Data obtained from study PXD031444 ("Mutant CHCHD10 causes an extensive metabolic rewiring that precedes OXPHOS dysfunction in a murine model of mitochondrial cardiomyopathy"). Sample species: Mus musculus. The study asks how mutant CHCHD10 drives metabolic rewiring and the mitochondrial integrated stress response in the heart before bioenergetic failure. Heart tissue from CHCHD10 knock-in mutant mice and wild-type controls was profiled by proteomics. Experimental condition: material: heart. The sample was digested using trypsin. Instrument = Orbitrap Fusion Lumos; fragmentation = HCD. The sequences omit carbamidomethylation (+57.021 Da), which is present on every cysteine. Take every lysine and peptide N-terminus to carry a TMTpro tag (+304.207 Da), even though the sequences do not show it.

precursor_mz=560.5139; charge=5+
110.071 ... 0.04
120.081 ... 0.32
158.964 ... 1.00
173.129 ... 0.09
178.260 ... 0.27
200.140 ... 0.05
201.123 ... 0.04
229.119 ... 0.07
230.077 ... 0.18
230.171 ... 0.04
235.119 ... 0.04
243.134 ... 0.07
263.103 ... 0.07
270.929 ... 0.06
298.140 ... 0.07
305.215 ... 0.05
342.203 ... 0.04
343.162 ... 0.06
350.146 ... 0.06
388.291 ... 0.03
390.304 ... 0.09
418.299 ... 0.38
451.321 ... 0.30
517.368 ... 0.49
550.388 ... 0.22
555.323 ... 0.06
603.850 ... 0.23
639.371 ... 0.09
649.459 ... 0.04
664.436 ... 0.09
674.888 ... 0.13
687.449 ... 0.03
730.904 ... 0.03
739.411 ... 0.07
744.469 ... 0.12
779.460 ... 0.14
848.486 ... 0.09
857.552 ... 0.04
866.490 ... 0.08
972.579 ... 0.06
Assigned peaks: y1 +K at 451.321; y2 +V at 550.388; y3 +H at 687.449; y4 +G at 744.469; y5 +I at 857.552; y6 +D at 972.579; y7^2 +H at 555.323; y8^2 +P at 603.850; y9^2 +A at 639.371; y10^2 +A at 674.888; y11^2 +E at 739.411; b1 +I at 418.299; b2 +V at 517.368; b3 +F at 664.436; b4 +D at 779.460; b5 +S at 866.490; b5-H2O at 848.486; a1 at 390.304; int(SI-CO) at 173.129; int(SI) at 201.123; int(ID) at 229.119; int(DN) at 230.077; int(PH) at 235.119; int(LE) at 243.134; int(FD) at 263.103; int(IDN) at 343.162; int(PHD) at 350.146; Imm-H at 110.071; Imm-F at 120.081; intact tag at 305.215
Candidate sequences:
* IVFDSIDNLEAAPHDIGHVK [very strong]
Modified residues: only the fixed ones | Chemical formula: C114[13C]14H202N28[15N]4O37 | Calculated mass: 2797.5260 Da | Mass error: +2.5 ppm | Explained intensity: 70% | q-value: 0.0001 | Protein match: N-acetyl-D-glucosamine kinase (Nagk, Q9QZ08) | Protein positions: 166-185 | Neutral mass: 2797.533 Da | Residues whose order the peaks leave open: I6-L9